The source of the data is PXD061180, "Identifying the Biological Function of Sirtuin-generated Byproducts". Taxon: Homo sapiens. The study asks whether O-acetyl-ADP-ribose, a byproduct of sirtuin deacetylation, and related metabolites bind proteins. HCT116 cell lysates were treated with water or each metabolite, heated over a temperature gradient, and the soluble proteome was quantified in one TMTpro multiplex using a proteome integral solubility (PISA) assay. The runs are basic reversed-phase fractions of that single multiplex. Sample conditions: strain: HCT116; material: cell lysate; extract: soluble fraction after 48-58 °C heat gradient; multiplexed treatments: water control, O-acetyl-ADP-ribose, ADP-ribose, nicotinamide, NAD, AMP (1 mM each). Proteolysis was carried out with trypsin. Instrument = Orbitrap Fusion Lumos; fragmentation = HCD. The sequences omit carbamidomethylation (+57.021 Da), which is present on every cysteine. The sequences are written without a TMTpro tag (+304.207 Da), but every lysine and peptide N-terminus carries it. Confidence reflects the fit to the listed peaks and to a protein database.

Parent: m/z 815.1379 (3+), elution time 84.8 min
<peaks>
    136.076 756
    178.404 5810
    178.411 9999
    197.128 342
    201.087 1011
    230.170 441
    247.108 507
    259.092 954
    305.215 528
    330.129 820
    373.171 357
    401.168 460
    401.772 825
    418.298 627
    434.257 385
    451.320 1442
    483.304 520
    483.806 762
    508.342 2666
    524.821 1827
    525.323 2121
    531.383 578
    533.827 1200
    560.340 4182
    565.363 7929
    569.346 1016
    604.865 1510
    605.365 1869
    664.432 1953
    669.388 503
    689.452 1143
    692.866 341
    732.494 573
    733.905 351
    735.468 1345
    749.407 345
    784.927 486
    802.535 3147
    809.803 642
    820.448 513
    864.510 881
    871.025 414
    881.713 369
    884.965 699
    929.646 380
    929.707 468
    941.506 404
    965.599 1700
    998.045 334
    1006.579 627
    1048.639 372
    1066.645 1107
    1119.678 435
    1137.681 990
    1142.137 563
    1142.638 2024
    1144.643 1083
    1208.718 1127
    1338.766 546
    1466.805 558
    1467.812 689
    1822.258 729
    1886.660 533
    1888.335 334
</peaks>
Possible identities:
#1 LLGTIYTAAEEIEAVGGK - firm
Modified residues: only the fixed ones
Theoretical neutral mass: 2442.3867 Da
Precursor mass error: +2.1 ppm
Species: Homo sapiens
Labelled peaks: 136.08 immonium Y, 305.22 whole tag, 330.13 int AEE, 373.17 int TAAE, 401.17 int AAEE, 418.30 b1, 451.32 y1, 508.34 y2, 531.38 b2, 565.36 y3, 664.43 y4, 689.45 b4, 735.47 y5, 802.54 b5, 864.51 y6, 965.60 b6, 1048.64 b7-H2O, 1066.65 b7, 1119.68 b8-H2O, 1137.68 b8, 1208.72 b9, 1466.81 b11, 1467.81 b11 iso1